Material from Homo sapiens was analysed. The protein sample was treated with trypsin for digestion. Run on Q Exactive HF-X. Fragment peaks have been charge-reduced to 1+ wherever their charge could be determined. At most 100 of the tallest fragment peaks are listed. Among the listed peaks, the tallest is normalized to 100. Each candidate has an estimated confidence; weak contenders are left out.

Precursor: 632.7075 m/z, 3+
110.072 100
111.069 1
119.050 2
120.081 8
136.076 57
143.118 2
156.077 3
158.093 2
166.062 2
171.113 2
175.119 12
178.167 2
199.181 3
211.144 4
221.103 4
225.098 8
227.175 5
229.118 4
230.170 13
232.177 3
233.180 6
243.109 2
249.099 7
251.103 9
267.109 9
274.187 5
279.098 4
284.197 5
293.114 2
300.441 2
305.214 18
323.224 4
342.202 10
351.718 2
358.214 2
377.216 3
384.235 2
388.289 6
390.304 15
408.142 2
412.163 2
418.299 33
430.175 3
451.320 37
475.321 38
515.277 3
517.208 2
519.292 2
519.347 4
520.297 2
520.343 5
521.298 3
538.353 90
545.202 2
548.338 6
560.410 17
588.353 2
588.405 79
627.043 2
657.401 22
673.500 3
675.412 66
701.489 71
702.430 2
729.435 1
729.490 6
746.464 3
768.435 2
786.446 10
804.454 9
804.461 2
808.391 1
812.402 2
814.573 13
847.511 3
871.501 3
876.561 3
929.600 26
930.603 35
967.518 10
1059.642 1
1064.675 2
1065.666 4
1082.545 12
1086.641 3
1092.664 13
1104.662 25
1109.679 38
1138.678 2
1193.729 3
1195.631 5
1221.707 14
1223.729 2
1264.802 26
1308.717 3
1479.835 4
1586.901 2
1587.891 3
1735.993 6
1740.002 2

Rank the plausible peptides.
- [TMTpro]-IGILLDYEHSK[TMTpro] - 0.99

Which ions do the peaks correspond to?
m/z 110.072: imm H
m/z 136.076: imm Y
m/z 143.118: internal-GI-CO
m/z 171.113: internal-GI
m/z 199.181: internal-IL-CO
m/z 225.098: internal-HS
m/z 227.175: internal-IL
m/z 229.118: internal-LD
m/z 249.099: internal-EH-H2O
m/z 251.103: internal-DY-CO
m/z 267.109: internal-EH
m/z 279.098: internal-DY
m/z 284.197: internal-GIL
m/z 293.114: internal-YE
m/z 305.214: whole tag
m/z 342.202: internal-LLD
m/z 390.304: a1
m/z 408.142: internal-DYE
m/z 412.163: internal-YEH-H2O
m/z 418.299: b1
m/z 430.175: internal-YEH
m/z 451.320: y1
m/z 475.321: b2
m/z 517.208: internal-YEHS
m/z 520.343: y2-H2O
m/z 538.353: y2
m/z 545.202: internal-DYEH
m/z 560.410: a3
m/z 588.405: b3
m/z 657.401: y3-H2O
m/z 675.412: y3
m/z 701.489: b4
m/z 786.446: y4-H2O
m/z 804.454: y4
m/z 814.573: b5
m/z 929.600: b6
m/z 967.518: y5
m/z 1064.675: a7
m/z 1082.545: y6
m/z 1092.664: b7
m/z 1195.631: y7
m/z 1221.707: b8
m/z 1308.717: y8

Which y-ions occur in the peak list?
y1, y2, y3, y4, y5, y6, y7 and y8.

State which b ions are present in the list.
b1, b2, b3, b4, b5, b6, b7 and b8.

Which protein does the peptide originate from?
Fibronectin type III and SPRY domain-containing protein 2 (FSD2, A1L4K1), residues 689 to 699.

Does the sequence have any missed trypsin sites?
The peptide contains none.